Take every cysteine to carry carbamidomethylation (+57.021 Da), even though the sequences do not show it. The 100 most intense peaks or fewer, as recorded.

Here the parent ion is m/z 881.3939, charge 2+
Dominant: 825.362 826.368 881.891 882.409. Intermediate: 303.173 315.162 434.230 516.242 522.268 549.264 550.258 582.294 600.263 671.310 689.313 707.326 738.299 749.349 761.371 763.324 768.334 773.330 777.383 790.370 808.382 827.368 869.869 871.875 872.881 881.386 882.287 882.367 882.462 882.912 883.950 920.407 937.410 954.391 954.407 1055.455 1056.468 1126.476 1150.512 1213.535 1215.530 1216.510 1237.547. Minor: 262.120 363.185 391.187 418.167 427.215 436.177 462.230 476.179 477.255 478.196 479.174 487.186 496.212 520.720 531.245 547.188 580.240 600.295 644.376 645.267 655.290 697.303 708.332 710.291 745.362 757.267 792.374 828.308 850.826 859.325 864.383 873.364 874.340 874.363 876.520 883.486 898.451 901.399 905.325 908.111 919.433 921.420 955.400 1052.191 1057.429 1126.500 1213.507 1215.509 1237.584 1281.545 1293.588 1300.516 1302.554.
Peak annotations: 825.362 -> y6, 826.368 -> y6 isotope, 1055.455 -> y8, 827.368 -> y6 2nd isotope, 954.407 -> y7, 872.881 -> parent-NH3^2+, 937.410 -> b9, 761.371 -> y6-CH4SO, 881.386 -> parent^2+, 808.382 -> b8, 303.173 -> y2, 689.313 -> b7-H2O, 707.326 -> b7, 549.264 -> b5, 315.162 -> b3, 920.407 -> b9-NH3, 790.370 -> b8-H2O, 1213.535 -> y10, 462.230 -> b4, 436.177 -> int. NFSS, 531.245 -> b5-H2O, 919.433 -> b9-H2O, 708.332 -> b7 isotope, 1126.500 -> y9
Hits:
1. SLNFSSATEPM[Oxidation]MFQR (tentative)
2. SLNFSSATEPMM[Oxidation]FQR (tentative)
The doubt is over which residue is modified.
Neutral mass: 1760.773 Da

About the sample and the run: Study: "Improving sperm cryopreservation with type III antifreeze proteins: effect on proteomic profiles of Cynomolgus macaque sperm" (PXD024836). The sample: organism: Macaca fascicularis; material: sperm. Protein cleavage by trypsin. MS instrument: timsTOF Pro.